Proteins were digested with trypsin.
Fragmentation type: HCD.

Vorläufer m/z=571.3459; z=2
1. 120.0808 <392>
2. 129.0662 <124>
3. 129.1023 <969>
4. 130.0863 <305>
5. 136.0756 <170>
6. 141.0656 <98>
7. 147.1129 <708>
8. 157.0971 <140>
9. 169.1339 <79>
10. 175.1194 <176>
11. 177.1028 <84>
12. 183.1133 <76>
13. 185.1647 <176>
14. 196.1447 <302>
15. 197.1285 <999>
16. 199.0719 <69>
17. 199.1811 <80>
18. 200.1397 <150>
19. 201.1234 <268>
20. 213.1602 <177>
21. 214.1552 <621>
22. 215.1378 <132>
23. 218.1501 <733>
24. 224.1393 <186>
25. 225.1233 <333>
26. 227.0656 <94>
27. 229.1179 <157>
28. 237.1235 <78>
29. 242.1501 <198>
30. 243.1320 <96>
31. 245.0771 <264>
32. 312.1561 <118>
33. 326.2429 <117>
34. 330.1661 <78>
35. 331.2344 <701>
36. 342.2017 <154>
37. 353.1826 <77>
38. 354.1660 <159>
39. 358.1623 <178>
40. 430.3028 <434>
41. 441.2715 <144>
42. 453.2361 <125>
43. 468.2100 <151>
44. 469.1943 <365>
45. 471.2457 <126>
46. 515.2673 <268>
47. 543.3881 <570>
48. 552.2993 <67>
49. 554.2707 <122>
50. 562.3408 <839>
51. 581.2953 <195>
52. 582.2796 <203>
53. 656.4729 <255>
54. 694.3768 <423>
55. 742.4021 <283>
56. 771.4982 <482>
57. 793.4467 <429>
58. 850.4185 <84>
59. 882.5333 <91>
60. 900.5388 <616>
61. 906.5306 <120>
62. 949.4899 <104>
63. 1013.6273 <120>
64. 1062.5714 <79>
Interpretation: QLEDILVLAK - 0.99
PTMs: none
Precursor mass error: +1.6 ppm
Explained intensity: 75%
Bonds covered: 9 of 9
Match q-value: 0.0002
Observed mass: 1140.677 Da
Stretches of unproven order: none
What each peak is: 129.1023 is y1-H2O; 130.0863 is y1-NH3; 147.1129 is y1; 185.1647 is LV-CO internal; 200.1397 is y2-H2O; 201.1234 is y2-NH3; 213.1602 is LV internal; 214.1552 is a2; 215.1378 is LE-CO internal; 218.1501 is y2; 224.1393 is b2-H2O; 225.1233 is b2-NH3; 227.0656 is ED-H2O internal; 229.1179 is DI internal; 242.1501 is b2; 243.1320 is LE internal; 245.0771 is ED internal; 326.2429 is ILV internal; 331.2344 is y3; 342.2017 is DIL internal; 353.1826 is b3-H2O; 354.1660 is b3-NH3; 358.1623 is LED internal; 430.3028 is y4; 441.2715 is DILV internal; 468.2100 is b4-H2O; 469.1943 is b4-NH3; 471.2457 is LEDI internal; 543.3881 is y5; 562.3408 is precursor-H2O^2; 581.2953 is b5-H2O; 582.2796 is b5-NH3; 656.4729 is y6; 694.3768 is b6-H2O; 771.4982 is y7; 793.4467 is b7-H2O; 882.5333 is y8-H2O; 900.5388 is y8; 906.5306 is b8-H2O; 1013.6273 is y9